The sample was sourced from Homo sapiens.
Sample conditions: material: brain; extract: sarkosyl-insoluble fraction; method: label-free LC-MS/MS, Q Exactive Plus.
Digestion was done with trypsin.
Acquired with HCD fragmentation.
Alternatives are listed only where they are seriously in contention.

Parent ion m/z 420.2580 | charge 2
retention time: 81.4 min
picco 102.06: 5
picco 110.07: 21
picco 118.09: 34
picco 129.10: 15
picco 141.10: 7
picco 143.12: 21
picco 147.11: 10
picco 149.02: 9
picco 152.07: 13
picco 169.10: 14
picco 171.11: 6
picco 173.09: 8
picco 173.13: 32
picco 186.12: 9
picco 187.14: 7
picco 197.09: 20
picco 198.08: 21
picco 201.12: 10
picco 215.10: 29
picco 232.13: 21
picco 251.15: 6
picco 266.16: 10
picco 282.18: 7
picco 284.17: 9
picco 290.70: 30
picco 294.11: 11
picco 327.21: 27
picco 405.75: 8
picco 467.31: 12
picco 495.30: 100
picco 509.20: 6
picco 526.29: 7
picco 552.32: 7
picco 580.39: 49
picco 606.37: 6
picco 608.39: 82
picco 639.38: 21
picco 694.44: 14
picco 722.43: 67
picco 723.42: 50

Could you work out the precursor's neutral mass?
838.501 Da, where the mass equals 2 times (m/z − 1.00728).

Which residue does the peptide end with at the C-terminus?
V = valine.

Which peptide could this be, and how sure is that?
GIRPAINV
ID confidence: 0.98

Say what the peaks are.
118.09 [y1]; 232.13 [y2]; 171.11 [b2]; 327.21 [b3]; 495.30 [b5]; 608.39 [b6]; 722.43 [b7]; 215.10 [y2-NH3]; 143.12 [a2]; 467.31 [a5]; 580.39 [a6]; 694.44 [a7]; 141.10 [PA-CO internal]; 169.10 [PA internal]; 282.18 [PAI internal]